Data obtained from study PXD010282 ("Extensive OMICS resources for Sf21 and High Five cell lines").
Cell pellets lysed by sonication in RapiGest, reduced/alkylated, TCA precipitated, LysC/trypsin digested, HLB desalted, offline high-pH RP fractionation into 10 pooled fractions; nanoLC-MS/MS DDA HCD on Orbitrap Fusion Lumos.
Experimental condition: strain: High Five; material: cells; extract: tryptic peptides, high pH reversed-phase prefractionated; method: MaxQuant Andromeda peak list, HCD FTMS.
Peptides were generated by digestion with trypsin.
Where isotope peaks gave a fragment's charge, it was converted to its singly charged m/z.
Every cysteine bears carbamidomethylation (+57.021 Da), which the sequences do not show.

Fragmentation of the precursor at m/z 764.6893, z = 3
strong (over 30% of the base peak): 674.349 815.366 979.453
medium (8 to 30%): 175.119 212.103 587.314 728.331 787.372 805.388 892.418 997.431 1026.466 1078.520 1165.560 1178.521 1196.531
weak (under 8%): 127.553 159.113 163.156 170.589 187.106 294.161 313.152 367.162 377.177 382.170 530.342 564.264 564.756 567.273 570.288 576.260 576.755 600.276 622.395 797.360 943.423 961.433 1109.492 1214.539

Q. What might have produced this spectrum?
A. RAENEQSPNTSVSSMSPLSDR (confidence 99%)

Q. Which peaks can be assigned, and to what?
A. [(175.119, "y1 +R"), (377.177, "y3 +SD"), (587.314, "y5 +PL"), (294.161, "y5^2"), (674.349, "y6 +S"), (805.388, "y7 +M"), (892.418, "y8 +S"), (979.453, "y9 +S"), (1078.520, "y10 +V"), (1165.560, "y11 +S"), (600.276, "b5"), (728.331, "b6 +Q"), (815.366, "b7 +S"), (1026.466, "b9 +PN"), (564.264, "b10^2 +T"), (1214.539, "b11 +S"), (570.288, "y5-NH3"), (787.372, "y7-H2O"), (961.433, "y9-H2O"), (797.360, "b7-H2O"), (1109.492, "b10-H2O"), (1196.531, "b11-H2O"), (159.113, "SV-CO internal"), (187.106, "SV internal"), (212.103, "PN internal"), (313.152, "QSP internal")]

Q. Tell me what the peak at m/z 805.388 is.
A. It is y7 at m/z 805.388: the last 7 residues (MSPLSDR), charge 1+.

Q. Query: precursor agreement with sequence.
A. Calculated m/z: 764.6889; error: +0.6 ppm.

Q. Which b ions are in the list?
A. b5, b6, b7, b9, b10 and b11.

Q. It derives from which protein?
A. Ubiquitin carboxyl-terminal hydrolase (LOC113501537, A0A7E5WEC8, Trichoplusia ni), residues 703 to 723; it is shared, with other genes numbering 1.